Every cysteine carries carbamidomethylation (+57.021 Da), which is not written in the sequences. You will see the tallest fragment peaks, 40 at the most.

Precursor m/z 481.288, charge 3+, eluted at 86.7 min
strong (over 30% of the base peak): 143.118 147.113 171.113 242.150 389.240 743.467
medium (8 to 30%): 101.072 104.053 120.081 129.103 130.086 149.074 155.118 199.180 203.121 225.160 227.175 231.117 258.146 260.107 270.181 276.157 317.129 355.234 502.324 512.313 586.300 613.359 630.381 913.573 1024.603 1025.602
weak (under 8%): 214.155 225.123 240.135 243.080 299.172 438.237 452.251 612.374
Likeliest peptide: GLVMQGLLQLLEK - near certain
Modified residues: none; Molecular formula: C65H116N16O18S; Theoretical neutral mass: 1440.8374 Da; Share of listed intensity explained: 89%; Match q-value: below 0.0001; Order taken from the database: G1-L2, M4-Q5
Labelled peaks:
- 143.118: a_2
- 743.467: y_6
- 242.150: internal LQ
- 171.113: b_2
- 389.240: y_3
- 147.113: y_1
- 104.053: imm(M)
- 502.324: y_4
- 276.157: y_2
- 258.146: y_2-H2O
- 355.234: internal LLQ
- 101.072: imm(Q)
- 270.181: b_3
- 203.121: internal VM-CO
- 129.103: y_1-H2O
- 613.359: y_5-NH3
- 630.381: y_5
- 913.573: y_8
- 260.107: internal MQ
- 130.086: y_1-NH3
- 317.129: internal MQG
- 227.175: internal LL
- 512.313: y_9-H2O(2+)
- 199.180: internal LL-CO
- 586.300: b_6
- 1025.602: y_9-NH3 M+1
- 1024.603: y_9-NH3
- 231.117: internal VM
- 299.172: internal QGL
- 612.374: y_5-H2O
- 214.155: internal LQ-CO

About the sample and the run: The peptides come from proteins digested with trypsin. MS/MS fragmentation: HCD.